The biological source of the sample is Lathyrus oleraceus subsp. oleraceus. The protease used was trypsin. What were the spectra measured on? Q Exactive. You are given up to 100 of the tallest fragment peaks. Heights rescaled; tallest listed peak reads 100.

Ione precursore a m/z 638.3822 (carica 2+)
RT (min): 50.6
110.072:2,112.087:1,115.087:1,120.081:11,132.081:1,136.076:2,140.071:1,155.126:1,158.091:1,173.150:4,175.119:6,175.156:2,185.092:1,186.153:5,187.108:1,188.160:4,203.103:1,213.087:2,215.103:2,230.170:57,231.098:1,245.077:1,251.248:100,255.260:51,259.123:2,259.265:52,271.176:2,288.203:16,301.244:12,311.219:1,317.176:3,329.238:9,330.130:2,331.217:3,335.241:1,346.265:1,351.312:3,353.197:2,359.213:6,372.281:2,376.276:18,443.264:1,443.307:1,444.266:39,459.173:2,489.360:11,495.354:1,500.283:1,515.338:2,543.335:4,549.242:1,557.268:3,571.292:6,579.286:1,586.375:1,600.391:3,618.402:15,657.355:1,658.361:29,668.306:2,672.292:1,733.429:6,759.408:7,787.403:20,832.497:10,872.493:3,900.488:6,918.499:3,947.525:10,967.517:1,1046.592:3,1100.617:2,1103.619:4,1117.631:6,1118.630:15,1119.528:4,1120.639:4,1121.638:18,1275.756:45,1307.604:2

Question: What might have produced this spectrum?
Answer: [TMT6plex]-VDVDELK[TMT6plex]
Assignment confidence: 99%

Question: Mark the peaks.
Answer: whole tag = 230.170, a_1+ = 301.244, b_1+ = 329.238, int. DVD = 330.130, y_1+ = 376.276, b_2+ = 444.266, int. DVDE = 459.173, y_2+ = 489.360, a_3+ = 515.338, b_3+ = 543.335, y_3-H2O+ = 600.391, y_3+ = 618.402, b_4+ = 658.361, y_4+ = 733.429, a_5+ = 759.408, b_5+ = 787.403, y_5+ = 832.497, a_6+ = 872.493, b_6+ = 900.488, y_6+ = 947.525, precursor+ = 1275.756

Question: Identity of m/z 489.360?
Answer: The ion y_2+ accounts for m/z 489.360: the last 2 residues (LK), charge 1+.

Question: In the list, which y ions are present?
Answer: y1, y2, y3, y4, y5 and y6.

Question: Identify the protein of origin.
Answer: Thioredoxin h (trxh, Q9AR82, Pisum sativum), residues 67 to 73; it is shared, with other genes numbering 2.